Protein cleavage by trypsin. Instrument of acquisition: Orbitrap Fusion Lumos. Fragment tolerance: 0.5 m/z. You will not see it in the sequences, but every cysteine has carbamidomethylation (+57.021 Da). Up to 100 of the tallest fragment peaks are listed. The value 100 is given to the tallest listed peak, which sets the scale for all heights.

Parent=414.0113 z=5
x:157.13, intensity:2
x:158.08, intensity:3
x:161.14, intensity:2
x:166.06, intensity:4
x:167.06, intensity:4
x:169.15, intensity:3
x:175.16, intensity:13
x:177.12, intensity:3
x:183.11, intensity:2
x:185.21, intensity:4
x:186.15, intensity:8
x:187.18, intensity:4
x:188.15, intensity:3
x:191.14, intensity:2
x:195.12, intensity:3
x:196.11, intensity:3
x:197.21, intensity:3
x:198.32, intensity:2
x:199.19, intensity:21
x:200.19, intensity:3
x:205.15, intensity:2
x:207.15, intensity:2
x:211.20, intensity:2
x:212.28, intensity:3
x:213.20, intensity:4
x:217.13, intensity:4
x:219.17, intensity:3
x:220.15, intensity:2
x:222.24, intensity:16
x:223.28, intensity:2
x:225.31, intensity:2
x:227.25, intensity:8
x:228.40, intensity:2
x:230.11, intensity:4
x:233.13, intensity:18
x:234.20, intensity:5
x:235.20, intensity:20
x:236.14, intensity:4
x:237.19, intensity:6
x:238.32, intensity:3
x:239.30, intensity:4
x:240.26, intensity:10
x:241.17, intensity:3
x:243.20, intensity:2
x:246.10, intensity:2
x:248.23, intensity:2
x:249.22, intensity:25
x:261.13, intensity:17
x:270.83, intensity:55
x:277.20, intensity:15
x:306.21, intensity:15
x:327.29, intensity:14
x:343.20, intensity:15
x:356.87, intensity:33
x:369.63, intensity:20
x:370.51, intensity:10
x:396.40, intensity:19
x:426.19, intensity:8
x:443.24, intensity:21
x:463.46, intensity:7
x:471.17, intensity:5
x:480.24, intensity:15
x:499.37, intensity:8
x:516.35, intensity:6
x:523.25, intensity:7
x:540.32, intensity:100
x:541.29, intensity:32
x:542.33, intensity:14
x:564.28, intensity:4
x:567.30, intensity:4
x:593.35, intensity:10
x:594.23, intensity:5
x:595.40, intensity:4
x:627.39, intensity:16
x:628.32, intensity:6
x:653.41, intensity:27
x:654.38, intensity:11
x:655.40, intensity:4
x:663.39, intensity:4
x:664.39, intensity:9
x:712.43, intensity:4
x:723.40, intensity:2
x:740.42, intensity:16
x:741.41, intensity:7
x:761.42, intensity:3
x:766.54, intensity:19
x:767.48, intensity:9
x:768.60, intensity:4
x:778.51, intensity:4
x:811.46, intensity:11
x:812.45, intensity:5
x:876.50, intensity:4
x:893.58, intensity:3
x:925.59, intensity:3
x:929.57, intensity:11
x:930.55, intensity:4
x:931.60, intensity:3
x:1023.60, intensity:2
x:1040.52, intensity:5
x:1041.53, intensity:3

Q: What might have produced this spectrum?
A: {"FDVHQLANDPYLLPHMR": "very high, 99%"}

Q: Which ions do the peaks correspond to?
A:
157.13 y1-H2O+
175.16 y1+
222.24 y3++
235.20 a2+
270.83 y4++
306.21 y2+
327.29 y5++
343.20 y8+++
426.19 y3-NH3+
443.24 y3+
499.37 b4+
540.32 y4+
541.29 y4+ iso1
627.39 b5+
653.41 y5+
654.38 y5+ iso1
723.40 b6-NH3+
740.42 b6+
741.41 b6+ iso1
766.54 y6+
767.48 y6+ iso1
811.46 b7+
925.59 b8+
929.57 y7+
930.55 y7+ iso1
1040.52 b9+
1041.53 b9+ iso1

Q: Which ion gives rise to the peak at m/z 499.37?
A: That peak, m/z 499.37, is b4+: the first 4 residues (FDVH), charge 1+.

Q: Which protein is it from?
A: Serine/threonine-protein kinase tousled-like 1 (TLK1, Q9UKI8), residues 723 to 739.